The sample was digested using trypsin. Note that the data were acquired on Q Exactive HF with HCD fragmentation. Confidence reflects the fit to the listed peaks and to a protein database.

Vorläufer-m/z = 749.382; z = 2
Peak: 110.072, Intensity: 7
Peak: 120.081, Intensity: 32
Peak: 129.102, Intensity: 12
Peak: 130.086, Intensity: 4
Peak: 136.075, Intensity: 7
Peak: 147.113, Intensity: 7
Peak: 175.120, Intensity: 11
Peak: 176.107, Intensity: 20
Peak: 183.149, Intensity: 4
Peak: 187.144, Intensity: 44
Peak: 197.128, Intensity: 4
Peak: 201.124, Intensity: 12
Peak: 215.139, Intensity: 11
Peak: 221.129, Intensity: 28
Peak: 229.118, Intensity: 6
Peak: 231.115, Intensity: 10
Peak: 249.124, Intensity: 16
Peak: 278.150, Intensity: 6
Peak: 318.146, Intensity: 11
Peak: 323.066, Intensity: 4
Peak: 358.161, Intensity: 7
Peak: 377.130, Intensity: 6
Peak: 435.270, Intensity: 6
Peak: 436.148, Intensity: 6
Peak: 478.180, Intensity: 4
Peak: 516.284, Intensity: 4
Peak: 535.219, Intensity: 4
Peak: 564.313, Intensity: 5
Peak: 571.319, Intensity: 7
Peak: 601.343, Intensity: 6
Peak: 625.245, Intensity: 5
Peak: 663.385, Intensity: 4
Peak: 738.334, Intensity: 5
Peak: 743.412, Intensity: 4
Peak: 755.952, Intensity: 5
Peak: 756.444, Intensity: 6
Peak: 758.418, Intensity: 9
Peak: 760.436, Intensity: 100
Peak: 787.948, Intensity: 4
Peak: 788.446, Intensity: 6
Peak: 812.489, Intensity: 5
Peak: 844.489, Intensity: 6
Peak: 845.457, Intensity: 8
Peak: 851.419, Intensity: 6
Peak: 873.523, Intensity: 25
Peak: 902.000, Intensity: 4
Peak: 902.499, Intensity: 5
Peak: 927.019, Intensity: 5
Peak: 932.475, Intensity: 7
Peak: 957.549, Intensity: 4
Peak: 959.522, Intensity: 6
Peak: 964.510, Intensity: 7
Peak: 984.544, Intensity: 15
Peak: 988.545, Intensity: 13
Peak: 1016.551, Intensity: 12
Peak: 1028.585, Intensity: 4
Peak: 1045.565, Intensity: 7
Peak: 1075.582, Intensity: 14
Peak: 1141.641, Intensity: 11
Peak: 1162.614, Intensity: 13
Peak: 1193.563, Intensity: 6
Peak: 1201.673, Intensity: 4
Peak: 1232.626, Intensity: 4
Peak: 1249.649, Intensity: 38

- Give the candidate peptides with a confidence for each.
  1. FTSSSDIPVEFIR (prob. 0.99)

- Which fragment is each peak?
  y1 +R at 175.120, y3 +FI at 435.270, y4 +E at 564.313, y5 +V at 663.385, y6 +P at 760.436, y7 +I at 873.523, y8 +D at 988.545, y9 +S at 1075.582, y10 +S at 1162.614, y11 +S at 1249.649, b2 +FT at 249.124, b6 at 625.245, b7 +I at 738.334, y6-NH3 at 743.412, y11-NH3 at 1232.626, b2-H2O at 231.115, b3-H2O at 318.146, a2 at 221.129, int PV at 197.128, int DI-CO at 201.124, int DI at 229.118, int SSSD at 377.130, imm. F at 120.081

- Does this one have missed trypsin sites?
  The peptide contains none.